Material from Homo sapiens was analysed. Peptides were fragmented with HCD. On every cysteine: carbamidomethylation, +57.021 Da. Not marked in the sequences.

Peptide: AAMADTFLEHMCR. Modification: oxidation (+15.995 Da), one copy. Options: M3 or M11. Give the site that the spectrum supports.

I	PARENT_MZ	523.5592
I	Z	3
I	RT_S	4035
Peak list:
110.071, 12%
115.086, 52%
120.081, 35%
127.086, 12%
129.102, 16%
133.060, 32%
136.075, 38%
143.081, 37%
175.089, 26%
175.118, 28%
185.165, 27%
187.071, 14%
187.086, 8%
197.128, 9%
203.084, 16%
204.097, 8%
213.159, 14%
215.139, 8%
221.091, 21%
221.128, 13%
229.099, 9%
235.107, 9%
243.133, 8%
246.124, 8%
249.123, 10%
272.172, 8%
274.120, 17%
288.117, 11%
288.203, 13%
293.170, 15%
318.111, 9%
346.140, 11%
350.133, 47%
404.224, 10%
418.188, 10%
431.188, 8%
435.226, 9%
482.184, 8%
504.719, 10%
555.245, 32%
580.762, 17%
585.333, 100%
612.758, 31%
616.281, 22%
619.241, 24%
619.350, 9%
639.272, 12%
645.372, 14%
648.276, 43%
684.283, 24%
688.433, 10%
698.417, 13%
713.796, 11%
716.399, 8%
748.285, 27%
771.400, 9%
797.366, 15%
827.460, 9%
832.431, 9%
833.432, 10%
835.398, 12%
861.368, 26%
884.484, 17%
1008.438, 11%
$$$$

M11 accounts for y8^2+ at 555.245, y9^2+ at 612.758 and y10^2+ at 648.276, which M3 cannot do. The site of modification is M11; the peptide is AAMADTFLEHM(ox)CR.

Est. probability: 99%
Assigned peaks: 110.071: imm H; 115.086: a2; 120.081: imm F; 143.081: b2; 175.118: y1; 246.124: a3; 274.120: b3; 288.117: int ADT; 318.111: int MAD; 418.188: y3-CH4SO; 431.188: y6^2+; 482.184: y3; 504.719: y7^2+; 555.245: y8^2+; 580.762: y9-CH4SO^2+; 612.758: y9^2+; 616.281: y10-CH4SO^2+; 619.241: y4; 639.272: y10-H2O^2+; 648.276: y10^2+; 684.283: y5-CH4SO; 713.796: y11^2+; 748.285: y5; 797.366: y6-CH4SO; 861.368: y6; 1008.438: y7